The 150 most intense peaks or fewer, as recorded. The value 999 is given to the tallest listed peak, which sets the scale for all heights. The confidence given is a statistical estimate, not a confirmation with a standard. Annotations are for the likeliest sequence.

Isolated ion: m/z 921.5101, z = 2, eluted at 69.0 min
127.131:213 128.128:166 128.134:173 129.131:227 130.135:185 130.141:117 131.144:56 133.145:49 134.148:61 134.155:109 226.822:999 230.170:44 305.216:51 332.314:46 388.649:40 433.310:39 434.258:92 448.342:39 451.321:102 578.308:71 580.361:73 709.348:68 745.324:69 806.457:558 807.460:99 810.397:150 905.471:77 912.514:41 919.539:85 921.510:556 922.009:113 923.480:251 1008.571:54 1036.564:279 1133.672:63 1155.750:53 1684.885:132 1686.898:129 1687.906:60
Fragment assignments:
mz,ion
451.321,y1 +K[+304.2071]
580.361,y2 +E
806.457,y4 +PE
919.539,y5 +L
1133.672,y7 +TL
434.258,b1 +[+304.2071]-E
578.308,b3 +SG
709.348,b4 +M
810.397,b5 +T
923.480,b6 +L
1036.564,b7 +L
433.310,y1-H2O
905.471,b6-H2O
1008.571,a7
921.510,precursor(2+)
305.216,cleaved tag
127.131,reporter
128.128,reporter
128.134,reporter
129.131,reporter
130.135,reporter
130.141,reporter
131.144,reporter
133.145,reporter
134.148,reporter
134.155,reporter
807.460,y4+i
922.009,precursor(2+)+i
Assignment: [+304.2071]-ESGMTLLPEEK[+304.2071] [99%]
Modified residues: a TMTpro tag on the N-terminus and a TMTpro tag on K11; Calculated monoisotopic mass: 1841.0101 Da; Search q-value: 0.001; Neutral mass: 1841.006 Da; Order not shown by the fragments: S2-G3, P8-E9

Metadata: Cleavage enzyme: trypsin. The experiment used Orbitrap Fusion Lumos as its mass spectrometer.